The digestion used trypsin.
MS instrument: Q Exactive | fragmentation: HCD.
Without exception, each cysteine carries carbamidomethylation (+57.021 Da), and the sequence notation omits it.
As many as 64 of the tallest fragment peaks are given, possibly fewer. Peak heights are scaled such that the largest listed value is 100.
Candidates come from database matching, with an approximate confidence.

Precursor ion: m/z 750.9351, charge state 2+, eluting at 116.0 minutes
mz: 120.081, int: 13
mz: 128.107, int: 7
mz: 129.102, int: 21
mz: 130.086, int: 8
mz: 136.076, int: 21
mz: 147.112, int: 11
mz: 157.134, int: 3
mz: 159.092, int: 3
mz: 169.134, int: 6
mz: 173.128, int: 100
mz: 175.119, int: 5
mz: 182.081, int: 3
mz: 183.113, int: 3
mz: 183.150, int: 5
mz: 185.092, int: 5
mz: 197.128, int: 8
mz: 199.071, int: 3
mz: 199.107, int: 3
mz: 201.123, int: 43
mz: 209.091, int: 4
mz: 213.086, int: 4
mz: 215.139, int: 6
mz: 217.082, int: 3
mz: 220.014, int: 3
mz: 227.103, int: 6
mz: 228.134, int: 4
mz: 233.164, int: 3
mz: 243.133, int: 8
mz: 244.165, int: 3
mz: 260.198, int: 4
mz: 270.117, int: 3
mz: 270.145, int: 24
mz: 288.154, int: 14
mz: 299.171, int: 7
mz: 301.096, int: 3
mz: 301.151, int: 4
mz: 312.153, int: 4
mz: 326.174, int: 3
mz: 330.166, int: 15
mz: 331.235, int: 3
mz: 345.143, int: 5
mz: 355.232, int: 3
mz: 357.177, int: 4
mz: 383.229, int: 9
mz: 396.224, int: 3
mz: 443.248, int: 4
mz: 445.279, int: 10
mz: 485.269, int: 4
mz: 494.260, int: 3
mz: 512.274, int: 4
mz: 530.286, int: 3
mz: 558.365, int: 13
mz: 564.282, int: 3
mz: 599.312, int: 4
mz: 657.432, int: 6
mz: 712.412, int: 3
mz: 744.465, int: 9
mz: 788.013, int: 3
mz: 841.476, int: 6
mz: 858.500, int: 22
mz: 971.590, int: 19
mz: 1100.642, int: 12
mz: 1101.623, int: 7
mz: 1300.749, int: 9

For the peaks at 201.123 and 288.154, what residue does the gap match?
Difference 87.031, in line with serine (S) (residue mass 87.032).

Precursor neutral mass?
It is 1499.856 Da, since (m/z − 1.00728) × 2 gives that value.

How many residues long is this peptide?
14 residues.

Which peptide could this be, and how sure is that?
SISLEINSVLNAIK
Chance of being right: 0.99
Alternative assignments: none in contention

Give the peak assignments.
y1-H2O	129.102
y1-NH3	130.086
y1	147.112
a2	173.128
b2-H2O	183.113
b2	201.123
int(LE-CO)	215.139
int(IN)	228.134
int(LE)	243.133
y2	260.198
b3-H2O	270.145
b3	288.154
int(LNA)	299.171
int(NSV)	301.151
int(SLE)	330.166
y3	331.235
int(EIN)	357.177
b4-H2O	383.229
y4	445.279
b5-H2O	512.274
b5	530.286
y5	558.365
y6	657.432
y7	744.465
y8-NH3	841.476
y8	858.500
y9	971.590
y10	1100.642
y12	1300.749

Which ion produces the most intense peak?
That's a2 at m/z 173.128, in other words the first 2 residues (SI), charge 1+, minus CO.

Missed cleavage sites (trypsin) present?
Zero.

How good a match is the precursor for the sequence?
Referenced to the computed m/z of 750.9352, the error is -0.2 ppm.